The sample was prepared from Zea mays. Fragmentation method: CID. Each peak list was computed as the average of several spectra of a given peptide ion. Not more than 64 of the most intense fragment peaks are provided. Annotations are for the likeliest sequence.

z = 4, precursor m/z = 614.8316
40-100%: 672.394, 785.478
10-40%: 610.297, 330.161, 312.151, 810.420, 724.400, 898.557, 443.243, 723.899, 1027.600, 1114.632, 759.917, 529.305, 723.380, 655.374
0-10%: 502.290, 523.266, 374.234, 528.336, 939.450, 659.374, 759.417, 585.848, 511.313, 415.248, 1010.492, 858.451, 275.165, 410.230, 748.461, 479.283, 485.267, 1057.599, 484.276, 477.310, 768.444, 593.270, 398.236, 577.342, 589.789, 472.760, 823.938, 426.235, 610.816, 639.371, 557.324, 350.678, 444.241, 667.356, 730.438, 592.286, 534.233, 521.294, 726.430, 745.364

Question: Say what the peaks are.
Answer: 610.30 = y5, 330.16 = int(ESL), 312.15 = int(ESL-18), 724.40 = b13(2+) isotope, 723.90 = b13(2+), 529.31 = b10(2+), 723.38 = y6, 523.27 = y4, 939.45 = y8, 659.37 = b12(2+), 759.42 = b14(2+), 585.85 = b11(2+), 1010.49 = y9, 858.45 = b16-18(2+), 748.46 = b7, 1057.60 = b10, 477.31 = b4, 593.27 = y5-17, 823.94 = b15(2+), 592.29 = y5-18

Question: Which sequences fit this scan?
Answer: ILLHGTLHATIFEAESLSNPHR (confident, 99%)

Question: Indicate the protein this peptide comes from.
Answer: Phospholipase D alpha 1 (PLD1, Q43270), residues 4 to 25.

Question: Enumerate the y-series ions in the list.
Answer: y4, y5, y6, y8 and y9.

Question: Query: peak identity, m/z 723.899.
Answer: m/z 723.899 = b13(2+); the first 13 residues (ILLHGTLHATIFE), charge 2+.

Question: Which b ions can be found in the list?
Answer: b4, b7, b10, b11, b12, b13, b14 and b15.